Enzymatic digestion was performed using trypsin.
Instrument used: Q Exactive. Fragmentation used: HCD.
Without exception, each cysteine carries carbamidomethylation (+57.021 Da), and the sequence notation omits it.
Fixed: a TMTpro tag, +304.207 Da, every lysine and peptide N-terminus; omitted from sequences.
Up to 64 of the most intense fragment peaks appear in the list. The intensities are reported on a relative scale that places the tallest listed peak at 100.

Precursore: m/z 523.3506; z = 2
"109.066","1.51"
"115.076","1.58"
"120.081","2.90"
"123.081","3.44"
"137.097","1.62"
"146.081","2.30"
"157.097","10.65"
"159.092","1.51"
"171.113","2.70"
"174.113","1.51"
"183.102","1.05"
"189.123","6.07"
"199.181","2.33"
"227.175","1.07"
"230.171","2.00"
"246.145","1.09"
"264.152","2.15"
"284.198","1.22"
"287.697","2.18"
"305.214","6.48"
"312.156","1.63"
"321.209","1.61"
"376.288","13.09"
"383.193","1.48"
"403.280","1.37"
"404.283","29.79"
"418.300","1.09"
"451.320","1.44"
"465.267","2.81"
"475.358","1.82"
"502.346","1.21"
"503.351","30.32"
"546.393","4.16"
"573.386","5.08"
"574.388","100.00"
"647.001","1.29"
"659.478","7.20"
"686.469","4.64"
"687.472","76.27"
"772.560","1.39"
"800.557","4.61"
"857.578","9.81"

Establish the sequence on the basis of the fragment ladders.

The neutral mass calculated from the precursor m/z 523.3506 and charge 2+ is 1044.687 Da.

From the N-terminus, the b series, with one proton (1.007) as its origin:
b1 404.283: +403.276 = V with the terminal +304.21
b2 503.351: +99.068 = V
b3 574.388: +71.037 = A
b4 687.472: +113.084 = L/I
b5 800.557: +113.085 = L/I
b6 857.578: +57.021 = G
Delta mass, final b ion to full peptide (MH+ minus water): 170.11 = possibly A + V, or G + L/I (order not shown)

From these steps alone: VVALLG<170.11>. L is written for L/I.

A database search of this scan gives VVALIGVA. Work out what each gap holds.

- VA: calculated 170.106, observed 170.11
Whole peptide: calculated 1044.687 Da, measured 1044.687.

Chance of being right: 0.99
Ions assigned: 189.12 -> y2 | 246.15 -> y3 | 404.28 -> b1 | 503.35 -> b2 | 574.39 -> b3 | 687.47 -> b4 | 800.56 -> b5 | 857.58 -> b6 | 171.11 -> y2-H2O | 376.29 -> a1 | 475.36 -> a2 | 546.39 -> a3 | 659.48 -> a4 | 772.56 -> a5 | 157.10 -> internal-GV | 199.18 -> internal-LI-CO | 227.18 -> internal-LI | 284.20 -> internal-VAL | 305.21 -> tag ion